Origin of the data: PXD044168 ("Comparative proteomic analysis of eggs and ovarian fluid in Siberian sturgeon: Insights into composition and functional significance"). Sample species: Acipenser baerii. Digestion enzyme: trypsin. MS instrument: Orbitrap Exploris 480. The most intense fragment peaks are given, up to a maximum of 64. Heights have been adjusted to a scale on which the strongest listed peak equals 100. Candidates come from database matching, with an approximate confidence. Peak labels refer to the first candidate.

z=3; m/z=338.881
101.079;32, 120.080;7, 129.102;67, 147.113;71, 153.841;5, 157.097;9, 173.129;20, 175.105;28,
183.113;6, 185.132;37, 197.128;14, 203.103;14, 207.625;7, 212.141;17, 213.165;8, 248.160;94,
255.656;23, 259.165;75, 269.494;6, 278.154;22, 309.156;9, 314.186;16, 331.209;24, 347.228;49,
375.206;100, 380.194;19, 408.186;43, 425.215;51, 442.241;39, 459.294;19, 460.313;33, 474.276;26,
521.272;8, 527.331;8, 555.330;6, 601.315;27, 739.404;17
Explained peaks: 147.11 is y1, 248.16 is y2, 347.23 is y3, 460.31 is y4, 314.19 is b3, 442.24 is b4, 555.33 is b5, 129.10 is y1-H2O, 183.11 is b2-NH3, 425.22 is b4-NH3, 527.33 is a5
First choice: KANQIIVTK (0.99)
Molecular formula: C45H83N13O13 | Calculated mass: 1013.6233 Da | Intensity explained: 42% | Bond coverage: 6 of 8 | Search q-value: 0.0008 | Protein match: Vitellogenin (EOD39_13742, A0A662YPA3) | Residues whose order the peaks leave open: K1-N3